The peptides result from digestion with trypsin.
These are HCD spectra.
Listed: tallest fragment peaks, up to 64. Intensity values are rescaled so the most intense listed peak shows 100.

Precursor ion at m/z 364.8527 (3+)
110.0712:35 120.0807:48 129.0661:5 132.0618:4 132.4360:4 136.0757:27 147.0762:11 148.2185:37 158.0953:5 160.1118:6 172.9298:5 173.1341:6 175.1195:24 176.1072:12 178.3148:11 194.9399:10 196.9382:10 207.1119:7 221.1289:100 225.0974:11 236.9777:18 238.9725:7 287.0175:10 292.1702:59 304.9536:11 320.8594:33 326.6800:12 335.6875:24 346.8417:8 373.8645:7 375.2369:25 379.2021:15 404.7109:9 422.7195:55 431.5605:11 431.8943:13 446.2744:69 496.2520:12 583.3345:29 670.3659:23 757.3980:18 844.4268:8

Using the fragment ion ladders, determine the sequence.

The precursor is at m/z 364.8527, its charge is 3+, and its neutral mass is 1091.536 Da.

Starting from water plus a proton (19.018), the y series reads from the C-terminus:
y1 175.1195: +156.1017 = R
y3 375.2369: +200.1174 = possibly L/I + S, or T + V
y4 446.2744: +71.0375 = A
y5 583.3345: +137.0601 = H
y6 670.3659: +87.0314 = S
y7 757.3980: +87.0321 = S
y8 844.4268: +87.0288 = S
Going from the last y ion to the whole peptide (MH+): 248.12 = possibly F + T

The steps fix (248.12 Da)SSSHA(200.1174 Da)R, where a mass stands for residues that they leave open.

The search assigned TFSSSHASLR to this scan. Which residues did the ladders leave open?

Gap 248.12 -> TF (248.116)
Gap 200.1174 -> SL (200.116)
Its calculated mass is 1091.536 Da, and the precursor gives 1091.536.

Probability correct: 99%
Fragment annotation: 175.1195 is y1, 375.2369 is y3, 446.2744 is y4, 583.3345 is y5, 292.1702 is y5^2, 670.3659 is y6, 335.6875 is y6^2, 757.3980 is y7, 379.2021 is y7^2, 844.4268 is y8, 422.7195 is y8^2, 496.2520 is y9^2, 158.0953 is y1-NH3, 326.6800 is y6-H2O^2, 221.1289 is a2, 225.0974 is int. SH, 110.0712 is imm(H), 120.0807 is imm(F)